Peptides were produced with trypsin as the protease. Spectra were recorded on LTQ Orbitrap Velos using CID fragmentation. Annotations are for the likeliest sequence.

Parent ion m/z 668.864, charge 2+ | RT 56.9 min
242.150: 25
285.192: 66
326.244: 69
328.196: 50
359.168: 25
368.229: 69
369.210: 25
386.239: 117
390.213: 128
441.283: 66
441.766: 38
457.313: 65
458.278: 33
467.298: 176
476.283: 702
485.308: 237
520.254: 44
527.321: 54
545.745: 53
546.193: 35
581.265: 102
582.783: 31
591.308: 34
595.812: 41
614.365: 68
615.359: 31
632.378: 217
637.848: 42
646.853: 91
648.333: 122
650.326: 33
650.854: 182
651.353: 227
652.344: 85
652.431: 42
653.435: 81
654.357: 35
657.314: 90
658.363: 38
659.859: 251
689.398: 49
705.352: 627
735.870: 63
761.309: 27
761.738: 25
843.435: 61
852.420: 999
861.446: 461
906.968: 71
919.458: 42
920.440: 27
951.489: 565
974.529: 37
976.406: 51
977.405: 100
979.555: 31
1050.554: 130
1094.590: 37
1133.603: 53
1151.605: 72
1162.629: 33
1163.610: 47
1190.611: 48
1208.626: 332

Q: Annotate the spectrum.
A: 476.283 = y4, 591.308 = y5, 648.333 = y6, 705.352 = y7, 852.420 = y8, 951.489 = y9, 1050.554 = y10, 1151.605 = y11, 1208.626 = y12, 386.239 = b4, 485.308 = b5, 632.378 = b6, 689.398 = b7, 861.446 = b9, 974.529 = b10, 1133.603 = y11-H2O, 1190.611 = y12-H2O, 595.812 = y12-H2O++, 368.229 = b4-H2O, 369.210 = b4-NH3, 467.298 = b5-H2O, 614.365 = b6-H2O, 843.435 = b9-H2O, 457.313 = a5, 659.859 = p-H2O++

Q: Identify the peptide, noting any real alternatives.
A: KGTVVFGGDLTSR
Posterior probability: 99%
Other possibilities: none in contention

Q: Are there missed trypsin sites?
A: 1 (after K1).

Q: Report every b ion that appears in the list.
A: b4, b5, b6, b7, b9 and b10.

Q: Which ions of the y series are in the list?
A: y4, y5, y6, y7, y8, y9, y10, y11 and y12.